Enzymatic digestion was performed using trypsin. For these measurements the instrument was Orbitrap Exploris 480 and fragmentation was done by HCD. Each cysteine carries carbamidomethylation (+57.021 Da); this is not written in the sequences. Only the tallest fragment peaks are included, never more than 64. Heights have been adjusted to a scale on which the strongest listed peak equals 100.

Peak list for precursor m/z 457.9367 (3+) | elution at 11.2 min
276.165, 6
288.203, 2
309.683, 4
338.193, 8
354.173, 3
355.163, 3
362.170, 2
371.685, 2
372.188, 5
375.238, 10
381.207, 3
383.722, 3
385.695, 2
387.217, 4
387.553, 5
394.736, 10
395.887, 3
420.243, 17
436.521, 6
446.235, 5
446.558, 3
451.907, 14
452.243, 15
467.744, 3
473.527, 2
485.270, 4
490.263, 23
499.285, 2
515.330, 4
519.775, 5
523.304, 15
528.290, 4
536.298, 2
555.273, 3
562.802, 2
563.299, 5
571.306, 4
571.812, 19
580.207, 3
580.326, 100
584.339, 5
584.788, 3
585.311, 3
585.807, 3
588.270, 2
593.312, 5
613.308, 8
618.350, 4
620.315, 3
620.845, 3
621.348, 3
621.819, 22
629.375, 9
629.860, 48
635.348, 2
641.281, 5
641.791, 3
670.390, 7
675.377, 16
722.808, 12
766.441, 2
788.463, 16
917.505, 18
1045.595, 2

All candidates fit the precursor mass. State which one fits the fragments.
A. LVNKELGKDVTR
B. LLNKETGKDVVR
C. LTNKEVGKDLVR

Chosen: A (LVNKELGKDVTR). Matching b and y ions: 16 for A, 2 for B and 1 for C.

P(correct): 0.99
Marked peaks:
276.17  y2
309.68  y5²⁺
338.19  y6²⁺
372.19  int. NKE
375.24  y3
387.22  y10³⁺
387.55  y10³⁺ M+1
394.74  y7²⁺
420.24  y11³⁺
485.27  int. NKEL
490.26  y4
499.29  b9²⁺
523.30  y9²⁺
571.81  y10-NH3²⁺
580.33  y10²⁺
584.34  b5
618.35  y5
620.85  y11-H2O²⁺
621.35  y11-NH3²⁺
629.86  y11²⁺
675.38  y6
788.46  y7
917.51  y8
1045.60  y9